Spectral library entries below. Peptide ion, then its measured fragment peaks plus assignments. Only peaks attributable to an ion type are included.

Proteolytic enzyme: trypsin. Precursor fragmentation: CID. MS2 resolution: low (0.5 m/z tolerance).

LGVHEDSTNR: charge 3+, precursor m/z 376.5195
> (171.04,7) "b2"
> (175.06,6) "y1"
> (289.23,6) "y2"
> (361.04,12) "y6++ or b7-H2O++"
> (369.74,15) "b7++"
> (370.57,35) "parent-H2O+++"
> (390.18,7) "y3"
> (479.40,54) "y8++"
> (498.88,13) "y9-H2O++"
> (507.66,100) "y9++"
> (536.24,12) "b5"
Conf.: very strong, 99%

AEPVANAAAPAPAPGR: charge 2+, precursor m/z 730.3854
> (329.25,21) "y3"
> (497.21,19) "y5"
> (568.30,6) "y6"
> (582.24,6) "b6"
> (630.48,100) "y14++"
> (635.36,5) "b7-H2O"
> (636.20,11) "b7-NH3"
> (653.25,13) "b7"
> (665.33,74) "y7"
> (666.30,14) "y7 iso1"
> (707.40,17) "b8-NH3"
> (708.41,10) "b8-NH3 iso1"
> (736.36,13) "y8"
> (778.37,20) "b9-NH3"
> (779.37,5) "b9-NH3 iso1"
> (795.36,43) "b9"
> (796.39,7) "b9 iso1"
> (807.46,16) "y9"
> (808.42,6) "y9 iso1"
> (878.52,6) "y10"
> (963.47,15) "b11"
> (964.47,6) "b11 iso1"
> (992.41,12) "y11"
> (1063.58,9) "y12"
> (1064.48,5) "y12 iso1"
> (1131.59,27) "b13"
> (1132.53,11) "b13 iso1"
Conf.: very strong, 99%

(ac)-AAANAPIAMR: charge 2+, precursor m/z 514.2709
> (175.06,14) "y1"
> (185.07,14) "b2"
> (256.09,27) "b3"
> (306.13,22) "y2"
> (370.14,14) "b4"
> (377.03,11) "y3"
> (422.24,11) "y8++"
> (441.15,100) "b5"
> (442.17,11) "b5 iso1"
> (457.78,37) "y9++"
> (505.62,48) "parent-H2O++"
> (587.31,98) "y5"
> (588.24,22) "y5 iso1"
> (651.22,14) "b7"
> (652.17,5) "b7 iso1"
> (658.33,56) "y6"
> (659.31,19) "y6 iso1"
> (722.26,18) "b8"
> (755.30,4) "y7-NH3"
> (772.36,65) "y7"
> (773.35,22) "y7 iso1"
> (826.45,4) "y8-NH3"
> (853.34,18) "b9"
> (854.37,5) "b9 iso1"
Conf.: very strong, 99%